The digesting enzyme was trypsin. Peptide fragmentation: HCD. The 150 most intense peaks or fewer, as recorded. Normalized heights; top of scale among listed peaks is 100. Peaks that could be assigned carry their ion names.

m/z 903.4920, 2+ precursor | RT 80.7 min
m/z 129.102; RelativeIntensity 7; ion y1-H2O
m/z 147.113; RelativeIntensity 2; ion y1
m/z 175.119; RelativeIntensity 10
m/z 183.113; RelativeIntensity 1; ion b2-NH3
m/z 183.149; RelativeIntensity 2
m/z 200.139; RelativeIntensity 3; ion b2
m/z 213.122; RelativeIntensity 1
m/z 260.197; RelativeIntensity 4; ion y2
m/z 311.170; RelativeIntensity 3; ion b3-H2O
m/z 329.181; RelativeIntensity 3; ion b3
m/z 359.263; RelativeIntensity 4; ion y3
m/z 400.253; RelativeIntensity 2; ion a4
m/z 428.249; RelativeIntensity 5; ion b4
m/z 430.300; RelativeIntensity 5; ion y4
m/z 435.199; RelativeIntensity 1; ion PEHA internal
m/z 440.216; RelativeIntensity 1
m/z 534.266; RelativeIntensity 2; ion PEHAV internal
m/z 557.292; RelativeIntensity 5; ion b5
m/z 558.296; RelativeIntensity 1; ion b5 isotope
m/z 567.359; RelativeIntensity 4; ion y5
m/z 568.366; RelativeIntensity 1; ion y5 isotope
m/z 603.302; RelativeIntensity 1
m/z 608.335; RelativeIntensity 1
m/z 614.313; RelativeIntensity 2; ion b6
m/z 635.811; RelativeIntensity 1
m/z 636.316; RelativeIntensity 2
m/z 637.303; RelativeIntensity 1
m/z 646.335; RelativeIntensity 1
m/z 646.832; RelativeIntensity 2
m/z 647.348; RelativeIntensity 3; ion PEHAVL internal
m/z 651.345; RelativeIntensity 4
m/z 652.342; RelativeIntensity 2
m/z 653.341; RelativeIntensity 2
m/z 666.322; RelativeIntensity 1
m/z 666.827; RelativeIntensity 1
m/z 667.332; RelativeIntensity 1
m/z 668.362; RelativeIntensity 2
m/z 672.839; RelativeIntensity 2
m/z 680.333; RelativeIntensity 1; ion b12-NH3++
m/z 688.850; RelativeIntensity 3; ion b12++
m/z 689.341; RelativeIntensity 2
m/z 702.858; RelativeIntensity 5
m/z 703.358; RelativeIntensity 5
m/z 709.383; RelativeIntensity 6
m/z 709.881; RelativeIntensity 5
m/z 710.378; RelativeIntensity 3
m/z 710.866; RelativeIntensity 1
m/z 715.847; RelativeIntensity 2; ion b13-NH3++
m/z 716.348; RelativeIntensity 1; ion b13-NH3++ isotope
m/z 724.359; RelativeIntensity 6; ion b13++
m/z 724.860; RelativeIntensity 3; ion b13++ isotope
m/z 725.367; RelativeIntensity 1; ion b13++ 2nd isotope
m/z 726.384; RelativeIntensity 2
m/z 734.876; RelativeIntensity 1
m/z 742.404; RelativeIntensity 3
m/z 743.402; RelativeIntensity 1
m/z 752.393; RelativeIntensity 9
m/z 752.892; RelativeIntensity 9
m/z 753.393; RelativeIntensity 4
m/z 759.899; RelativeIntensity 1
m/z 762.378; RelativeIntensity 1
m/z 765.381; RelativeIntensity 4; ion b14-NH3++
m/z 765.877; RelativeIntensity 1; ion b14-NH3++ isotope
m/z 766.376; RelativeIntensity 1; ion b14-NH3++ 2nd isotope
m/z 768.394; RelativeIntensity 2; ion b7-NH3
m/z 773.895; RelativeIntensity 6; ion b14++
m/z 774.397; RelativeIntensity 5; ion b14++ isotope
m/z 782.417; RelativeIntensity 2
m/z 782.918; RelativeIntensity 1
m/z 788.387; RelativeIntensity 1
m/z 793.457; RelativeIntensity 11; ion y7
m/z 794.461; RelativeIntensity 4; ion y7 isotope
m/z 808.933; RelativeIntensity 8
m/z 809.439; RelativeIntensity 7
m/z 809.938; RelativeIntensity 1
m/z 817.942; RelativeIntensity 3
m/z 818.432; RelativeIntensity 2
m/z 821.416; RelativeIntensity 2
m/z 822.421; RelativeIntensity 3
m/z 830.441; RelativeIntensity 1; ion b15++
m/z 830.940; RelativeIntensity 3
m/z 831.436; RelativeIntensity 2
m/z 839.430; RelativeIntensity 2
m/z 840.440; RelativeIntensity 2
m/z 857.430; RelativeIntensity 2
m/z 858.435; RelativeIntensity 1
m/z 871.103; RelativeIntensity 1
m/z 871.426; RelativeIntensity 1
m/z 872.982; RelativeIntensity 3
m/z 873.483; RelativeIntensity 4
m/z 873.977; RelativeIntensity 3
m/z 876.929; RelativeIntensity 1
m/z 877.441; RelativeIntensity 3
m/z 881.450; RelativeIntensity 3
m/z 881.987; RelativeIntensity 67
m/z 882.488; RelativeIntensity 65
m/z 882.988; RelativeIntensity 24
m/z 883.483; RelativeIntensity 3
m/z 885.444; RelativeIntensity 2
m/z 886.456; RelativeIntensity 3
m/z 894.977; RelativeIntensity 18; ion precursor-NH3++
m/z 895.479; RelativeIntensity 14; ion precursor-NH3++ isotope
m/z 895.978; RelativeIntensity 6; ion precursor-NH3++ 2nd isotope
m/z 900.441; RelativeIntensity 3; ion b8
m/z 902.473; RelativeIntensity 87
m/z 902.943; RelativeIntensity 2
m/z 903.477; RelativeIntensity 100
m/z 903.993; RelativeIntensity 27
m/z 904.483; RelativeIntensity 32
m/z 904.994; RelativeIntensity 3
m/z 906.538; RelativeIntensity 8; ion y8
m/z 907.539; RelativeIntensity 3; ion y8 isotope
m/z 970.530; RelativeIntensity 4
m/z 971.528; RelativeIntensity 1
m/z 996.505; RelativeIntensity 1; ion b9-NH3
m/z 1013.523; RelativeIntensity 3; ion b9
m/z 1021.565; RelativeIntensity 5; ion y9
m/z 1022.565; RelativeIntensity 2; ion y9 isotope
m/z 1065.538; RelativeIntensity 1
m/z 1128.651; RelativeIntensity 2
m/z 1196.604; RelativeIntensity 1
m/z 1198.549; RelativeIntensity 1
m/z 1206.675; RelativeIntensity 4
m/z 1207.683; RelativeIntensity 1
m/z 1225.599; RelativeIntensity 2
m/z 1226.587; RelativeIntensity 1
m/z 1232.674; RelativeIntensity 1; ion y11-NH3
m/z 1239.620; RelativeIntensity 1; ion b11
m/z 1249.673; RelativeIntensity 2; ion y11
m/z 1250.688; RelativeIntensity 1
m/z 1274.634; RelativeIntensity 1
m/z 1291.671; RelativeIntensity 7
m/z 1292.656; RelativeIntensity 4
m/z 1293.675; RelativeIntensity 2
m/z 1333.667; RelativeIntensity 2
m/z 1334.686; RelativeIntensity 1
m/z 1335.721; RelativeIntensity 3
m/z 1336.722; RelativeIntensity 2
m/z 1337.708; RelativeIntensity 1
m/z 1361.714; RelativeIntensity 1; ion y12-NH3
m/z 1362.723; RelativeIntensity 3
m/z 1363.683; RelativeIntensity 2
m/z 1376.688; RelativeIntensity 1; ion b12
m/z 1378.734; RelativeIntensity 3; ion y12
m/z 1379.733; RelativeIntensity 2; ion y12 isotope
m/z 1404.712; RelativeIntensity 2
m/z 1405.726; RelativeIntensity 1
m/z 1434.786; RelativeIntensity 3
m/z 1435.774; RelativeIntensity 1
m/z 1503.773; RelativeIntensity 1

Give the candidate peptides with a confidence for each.
* KAEVEGK(carb)DLPEHAVLK (almost certain, 99%)

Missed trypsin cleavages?
1 (after K1).